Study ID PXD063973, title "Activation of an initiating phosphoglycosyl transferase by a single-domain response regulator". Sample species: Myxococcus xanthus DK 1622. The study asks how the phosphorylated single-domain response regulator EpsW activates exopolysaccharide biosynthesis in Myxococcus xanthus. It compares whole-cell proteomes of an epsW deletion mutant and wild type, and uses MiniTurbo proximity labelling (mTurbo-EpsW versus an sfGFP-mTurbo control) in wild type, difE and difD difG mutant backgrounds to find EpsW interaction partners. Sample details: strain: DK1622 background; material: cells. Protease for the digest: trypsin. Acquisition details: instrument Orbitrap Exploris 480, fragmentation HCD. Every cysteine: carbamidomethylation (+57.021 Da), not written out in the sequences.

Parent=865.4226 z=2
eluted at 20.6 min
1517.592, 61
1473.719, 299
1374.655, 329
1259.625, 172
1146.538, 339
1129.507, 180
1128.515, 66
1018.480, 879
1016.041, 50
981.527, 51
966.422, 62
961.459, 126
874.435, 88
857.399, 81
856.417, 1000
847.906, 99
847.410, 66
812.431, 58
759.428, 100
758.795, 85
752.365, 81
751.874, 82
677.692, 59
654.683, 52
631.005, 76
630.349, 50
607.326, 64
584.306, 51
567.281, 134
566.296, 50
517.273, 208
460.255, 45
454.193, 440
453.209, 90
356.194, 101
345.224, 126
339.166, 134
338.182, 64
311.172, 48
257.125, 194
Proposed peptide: QQVDLQGSDEIGDVAR
Certainty: 99%
Not ruled out: none
Precursor error: +1.6 ppm; Share of listed intensity explained: 82%; Bond coverage: 10 of 15; Protein: Methyl accepting chemotaxis protein (mcp, Q1D8X3); Location: 232-247; Organism: Myxococcus xanthus; Observed mass: 1728.831 Da; Residues the ladder does not order: D9-I11, V14-R16
Fragment annotation: 257.125 b2 | 338.182 b3-18 | 339.166 b3-17 | 345.224 y3 | 356.194 b3 | 453.209 b4-18 | 454.193 b4-17 | 460.255 y4 | 517.273 y5 | 566.296 b5-18 | 567.281 b5-17 | 584.306 b5 | 752.365 b7-17 | 856.417 b8 | 857.399 y8-17 | 874.435 y8 | 961.459 y9 | 1018.480 y10 | 1129.507 y11-17 | 1146.538 y11 | 1259.625 y12 | 1374.655 y13 | 1473.719 y14